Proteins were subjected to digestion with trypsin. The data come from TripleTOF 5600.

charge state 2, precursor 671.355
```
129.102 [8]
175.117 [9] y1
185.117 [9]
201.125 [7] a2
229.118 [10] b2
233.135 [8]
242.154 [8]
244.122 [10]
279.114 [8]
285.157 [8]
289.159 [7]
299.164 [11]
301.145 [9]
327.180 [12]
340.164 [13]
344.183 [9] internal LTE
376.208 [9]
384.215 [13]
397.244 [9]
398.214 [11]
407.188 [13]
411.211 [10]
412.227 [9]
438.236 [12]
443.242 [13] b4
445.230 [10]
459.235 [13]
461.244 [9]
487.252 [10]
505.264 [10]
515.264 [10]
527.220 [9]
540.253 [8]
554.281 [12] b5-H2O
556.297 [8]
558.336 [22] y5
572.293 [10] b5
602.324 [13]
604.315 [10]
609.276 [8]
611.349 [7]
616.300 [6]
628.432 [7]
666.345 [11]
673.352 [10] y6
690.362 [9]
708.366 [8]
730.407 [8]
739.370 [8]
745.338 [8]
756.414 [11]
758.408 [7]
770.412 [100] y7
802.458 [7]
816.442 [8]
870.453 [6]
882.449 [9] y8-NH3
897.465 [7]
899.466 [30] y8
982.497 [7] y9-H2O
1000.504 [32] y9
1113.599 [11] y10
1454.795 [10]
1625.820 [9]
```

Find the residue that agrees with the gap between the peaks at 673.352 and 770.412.
The match is proline (P): gap 97.060, residue mass 97.053.

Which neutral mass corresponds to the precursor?
1340.695 Da = 2 × (m/z − 1.00728).

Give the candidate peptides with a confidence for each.
IDLTEPDAALQR
Estimated probability: 0.99

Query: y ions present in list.
y1, y5, y6, y7, y8, y9 and y10.